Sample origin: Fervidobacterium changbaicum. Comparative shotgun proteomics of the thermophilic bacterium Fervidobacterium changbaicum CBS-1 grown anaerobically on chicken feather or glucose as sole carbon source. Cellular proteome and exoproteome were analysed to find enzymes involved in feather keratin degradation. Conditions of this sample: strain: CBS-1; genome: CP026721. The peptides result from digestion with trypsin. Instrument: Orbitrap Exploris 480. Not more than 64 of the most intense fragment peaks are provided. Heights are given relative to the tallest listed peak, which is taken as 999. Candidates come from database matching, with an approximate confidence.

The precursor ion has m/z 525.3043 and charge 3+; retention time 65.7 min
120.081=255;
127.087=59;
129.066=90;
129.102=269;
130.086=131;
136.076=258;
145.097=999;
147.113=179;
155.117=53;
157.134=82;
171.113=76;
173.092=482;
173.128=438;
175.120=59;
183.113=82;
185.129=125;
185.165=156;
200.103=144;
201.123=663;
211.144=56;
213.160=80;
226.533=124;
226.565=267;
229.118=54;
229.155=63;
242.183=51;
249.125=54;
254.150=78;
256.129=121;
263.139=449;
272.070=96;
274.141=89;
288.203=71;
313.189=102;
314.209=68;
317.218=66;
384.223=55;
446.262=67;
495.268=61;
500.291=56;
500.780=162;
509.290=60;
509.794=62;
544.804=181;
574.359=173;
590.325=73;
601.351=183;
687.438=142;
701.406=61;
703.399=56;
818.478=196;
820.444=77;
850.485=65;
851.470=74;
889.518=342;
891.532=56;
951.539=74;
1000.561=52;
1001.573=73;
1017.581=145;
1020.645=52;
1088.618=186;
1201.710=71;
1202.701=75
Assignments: y1-H2O (129.102), y1-NH3 (130.086), a2 (145.097), y1 (147.113), internal-LA-CO (157.134), internal-GL (171.113), b2 (173.092), internal-TV-CO (173.128), internal-TV-H2O (183.113), internal-LA (185.129), internal-VL-CO (185.165), internal-AQ (200.103), internal-TV (201.123), internal-VL (213.160), b3-H2O (256.129), b3 (274.141), internal-LAQ (313.189), internal-TVL (314.209), y3 (317.218), internal-LAQA (384.223), y4 (446.262), y9-H2O++ (500.291), y9-NH3++ (500.780), y9++ (509.290), y9++ M+1 (509.794), y10++ (544.804), y5 (574.359), y11++ (601.351), y6 (687.438), y13++ (701.406), y7 (818.478), y8 (889.518), b10 (1000.561), y9 (1017.581), y10 (1088.618), y11 (1201.710)
Call: TATVLAQAMIKEGLK
Assignment confidence: very strong
Mods: none
Calculated monoisotopic mass: 1572.8909 Da
Mass error: +0.1 ppm
Explained intensity: 70%
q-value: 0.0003
Taxon: Fervidobacterium changbaicum
Neutral mass: 1572.891 Da
Peptide ends: one end was not made by the enzyme
Residues whose order the peaks leave open: T1-A2, G13-L14